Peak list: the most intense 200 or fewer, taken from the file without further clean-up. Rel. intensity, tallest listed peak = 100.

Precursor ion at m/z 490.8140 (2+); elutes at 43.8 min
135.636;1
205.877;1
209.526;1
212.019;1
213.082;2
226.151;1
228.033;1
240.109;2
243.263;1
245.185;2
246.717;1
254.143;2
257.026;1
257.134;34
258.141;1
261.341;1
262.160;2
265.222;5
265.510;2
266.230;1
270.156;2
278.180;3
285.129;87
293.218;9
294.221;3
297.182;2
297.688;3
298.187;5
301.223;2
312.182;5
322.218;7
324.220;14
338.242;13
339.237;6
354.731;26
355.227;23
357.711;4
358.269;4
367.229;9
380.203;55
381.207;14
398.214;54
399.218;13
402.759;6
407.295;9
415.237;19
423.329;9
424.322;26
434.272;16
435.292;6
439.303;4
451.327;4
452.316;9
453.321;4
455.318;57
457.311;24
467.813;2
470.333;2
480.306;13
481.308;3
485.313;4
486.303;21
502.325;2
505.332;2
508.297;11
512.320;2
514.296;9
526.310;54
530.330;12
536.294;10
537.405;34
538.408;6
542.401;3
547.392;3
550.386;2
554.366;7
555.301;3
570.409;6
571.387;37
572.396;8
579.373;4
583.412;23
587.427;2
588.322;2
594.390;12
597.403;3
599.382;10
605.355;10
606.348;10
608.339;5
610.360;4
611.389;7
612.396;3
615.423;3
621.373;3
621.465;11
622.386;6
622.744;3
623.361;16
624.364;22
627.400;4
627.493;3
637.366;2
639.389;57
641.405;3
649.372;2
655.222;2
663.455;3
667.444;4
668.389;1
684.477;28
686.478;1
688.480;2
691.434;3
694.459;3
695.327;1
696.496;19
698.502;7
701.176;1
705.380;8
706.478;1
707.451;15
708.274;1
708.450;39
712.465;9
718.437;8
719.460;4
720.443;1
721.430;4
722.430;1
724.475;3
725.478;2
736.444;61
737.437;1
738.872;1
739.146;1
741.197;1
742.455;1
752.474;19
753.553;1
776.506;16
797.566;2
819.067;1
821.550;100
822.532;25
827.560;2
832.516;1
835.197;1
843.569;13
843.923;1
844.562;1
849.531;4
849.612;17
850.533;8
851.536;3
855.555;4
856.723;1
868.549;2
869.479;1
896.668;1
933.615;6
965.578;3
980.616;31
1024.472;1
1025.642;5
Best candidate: HFIKPLLL, probability 99%
Modified residues: none; Error: -8.6 ppm; Backbone bonds with an ion: 7 of 7; From protein: Protein THEMIS2 (THEMIS2, Q5TEJ8); Precursor neutral mass: 979.613 Da
Peak identities:
y2	245.185
a2	257.134
a2 isotope	258.141
b2	285.129
b5²⁺	312.182
PLL internal	324.220
IKP internal	339.237
y3	358.269
b3-H2O	380.203
b3-H2O isotope	381.207
b3	398.214
b3 isotope	399.218
IKPL internal	452.316
IKPL internal isotope	453.321
y4	455.318
FIKP internal	486.303
b4-H2O	508.297
b4	526.310
y5	583.412
b5-H2O	605.355
b5	623.361
y6	696.496
a6	708.450
b6-H2O	718.437
b6	736.444
b6 isotope	737.437
y7	843.569
y7 isotope	844.562
b7	849.531
prec	980.616

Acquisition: Material from Homo sapiens was analysed. Sample details: material: pleural effusion cells; clinical group: epithelioid malignant pleural mesothelioma; extract: HLA class I peptides (W6/32 immunoprecipitation). The experiment did not involve protease digestion of the sample. What were the spectra measured on? Bruker Daltonics timsTOF series.